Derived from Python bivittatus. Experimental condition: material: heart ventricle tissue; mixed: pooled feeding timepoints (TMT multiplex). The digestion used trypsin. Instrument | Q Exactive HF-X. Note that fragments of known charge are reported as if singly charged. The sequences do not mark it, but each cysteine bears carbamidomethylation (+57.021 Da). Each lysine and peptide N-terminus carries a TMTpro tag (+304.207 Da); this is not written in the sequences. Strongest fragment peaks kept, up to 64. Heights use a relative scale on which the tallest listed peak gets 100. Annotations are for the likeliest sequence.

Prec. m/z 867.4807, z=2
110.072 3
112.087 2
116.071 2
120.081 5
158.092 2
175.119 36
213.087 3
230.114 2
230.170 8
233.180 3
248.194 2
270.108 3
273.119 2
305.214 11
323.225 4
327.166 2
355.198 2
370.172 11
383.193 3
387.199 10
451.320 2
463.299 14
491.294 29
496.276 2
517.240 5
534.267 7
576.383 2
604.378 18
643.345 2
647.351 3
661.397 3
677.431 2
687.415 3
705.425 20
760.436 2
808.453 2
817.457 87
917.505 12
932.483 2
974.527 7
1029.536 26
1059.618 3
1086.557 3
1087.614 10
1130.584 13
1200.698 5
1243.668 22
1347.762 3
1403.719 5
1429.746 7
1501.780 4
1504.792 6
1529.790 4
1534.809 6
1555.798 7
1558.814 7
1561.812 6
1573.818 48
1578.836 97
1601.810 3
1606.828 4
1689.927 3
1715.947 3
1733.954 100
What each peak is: y1 = 175.119, y3 = 387.199, y4 = 534.267, y5 = 647.351, y6 = 760.436, y7 = 817.457, y8 = 932.483, y9 = 1029.536, y10 = 1130.584, y11 = 1243.668, b1 = 491.294, b2 = 604.378, b3 = 705.425, b5 = 917.505, b6 = 974.527, b7 = 1087.614, b8 = 1200.698, b9 = 1347.762, y1-NH3 = 158.092, y2-NH3 = 273.119, y3-NH3 = 370.172, y4-NH3 = 517.240, b3-H2O = 687.415, a1 = 463.299, a2 = 576.383, a3 = 677.431, a7 = 1059.618, parent = 1733.954, PD internal = 213.087, PDG internal = 270.108, PDGL internal = 383.193, PDGLI internal = 496.276, PDGLIF internal = 643.345, imm. R-NH3 = 112.087, imm. F = 120.081, tag ion = 305.214
Putative peptide: WLTPDGLIFPDR
Confidence: 99%
Next best: none found
Calculated mass: 1732.9473 Da; Precursor mass error: -0.3 ppm; Cleavages seen: 10 of 11; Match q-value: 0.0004; Source protein: type I protein arginine methyltransferase (PRMT1, A0A9F2R427); Location: 198-209; Protein's organism: Python bivittatus; Measured neutral mass: 1732.947 Da